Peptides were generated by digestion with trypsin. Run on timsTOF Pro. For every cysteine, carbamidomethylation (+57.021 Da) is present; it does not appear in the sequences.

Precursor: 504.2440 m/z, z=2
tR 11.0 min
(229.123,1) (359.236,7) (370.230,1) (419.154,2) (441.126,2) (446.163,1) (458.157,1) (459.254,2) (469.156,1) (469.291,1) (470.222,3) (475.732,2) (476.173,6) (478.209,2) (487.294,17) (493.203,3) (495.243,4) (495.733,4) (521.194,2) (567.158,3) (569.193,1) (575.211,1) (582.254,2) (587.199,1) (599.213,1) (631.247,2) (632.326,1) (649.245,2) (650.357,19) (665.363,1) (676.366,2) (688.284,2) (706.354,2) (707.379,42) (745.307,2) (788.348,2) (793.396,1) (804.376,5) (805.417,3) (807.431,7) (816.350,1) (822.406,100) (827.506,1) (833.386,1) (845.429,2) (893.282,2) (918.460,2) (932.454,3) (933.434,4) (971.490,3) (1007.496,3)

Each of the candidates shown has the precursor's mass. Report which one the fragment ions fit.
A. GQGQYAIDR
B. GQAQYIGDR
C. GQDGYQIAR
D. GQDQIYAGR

Candidate C: GQDGYQIAR. b and y ions that find a matching peak: 3 for A, 3 for B, 9 for C and 4 for D.

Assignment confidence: almost certain, 99%
Identified fragments: 229.123: y2-17, 359.236: y3, 475.732: y8^2, 487.294: y4, 493.203: a5, 495.243: prec-18^2, 495.733: prec-17^2, 521.194: b5, 631.247: b6-18, 649.245: b6, 650.357: y5, 707.379: y6, 745.307: b7-17, 816.350: b8-17, 822.406: y7, 833.386: b8, 932.454: y8-18, 933.434: y8-17